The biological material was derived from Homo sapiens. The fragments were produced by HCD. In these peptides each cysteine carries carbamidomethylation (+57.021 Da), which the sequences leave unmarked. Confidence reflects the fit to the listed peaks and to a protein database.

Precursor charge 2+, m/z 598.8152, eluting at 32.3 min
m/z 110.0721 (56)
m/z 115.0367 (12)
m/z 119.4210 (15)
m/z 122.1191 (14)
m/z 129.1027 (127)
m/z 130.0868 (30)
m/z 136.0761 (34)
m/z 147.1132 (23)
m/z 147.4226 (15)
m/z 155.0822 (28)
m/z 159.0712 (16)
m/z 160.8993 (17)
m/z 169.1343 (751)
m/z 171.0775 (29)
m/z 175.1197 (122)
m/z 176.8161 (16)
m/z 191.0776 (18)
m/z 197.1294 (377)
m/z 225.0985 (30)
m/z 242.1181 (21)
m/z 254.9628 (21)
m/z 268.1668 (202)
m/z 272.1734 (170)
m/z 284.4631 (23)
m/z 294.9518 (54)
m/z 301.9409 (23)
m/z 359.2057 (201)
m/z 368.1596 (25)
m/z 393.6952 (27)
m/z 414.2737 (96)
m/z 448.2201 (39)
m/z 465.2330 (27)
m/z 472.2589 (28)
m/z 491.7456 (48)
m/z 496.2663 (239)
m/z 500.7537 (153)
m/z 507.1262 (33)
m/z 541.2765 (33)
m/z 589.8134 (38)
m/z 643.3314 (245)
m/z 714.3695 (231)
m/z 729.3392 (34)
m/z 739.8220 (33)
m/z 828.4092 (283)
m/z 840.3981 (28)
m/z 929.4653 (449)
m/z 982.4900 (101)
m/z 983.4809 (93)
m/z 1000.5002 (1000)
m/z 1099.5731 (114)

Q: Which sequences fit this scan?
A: PVATNAFHSPR
ID confidence: confident, 99%

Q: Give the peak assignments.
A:
Imm-H	110.0721
a2	169.1343
y1	175.1197
b2	197.1294
internal HS	225.0985
b3	268.1668
y2	272.1734
y3	359.2057
y8++	465.2330
y9-H2O++	491.7456
y4	496.2663
y9++	500.7537
y10-H2O++	541.2765
p-H2O++	589.8134
y5	643.3314
y6	714.3695
y7	828.4092
y8	929.4653
y9-H2O	982.4900
y9-NH3	983.4809
y9	1000.5002
y10	1099.5731

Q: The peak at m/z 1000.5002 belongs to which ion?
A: At m/z 1000.5002 the ion is y9, which denotes the last 9 residues (ATNAFHSPR), charge 1+.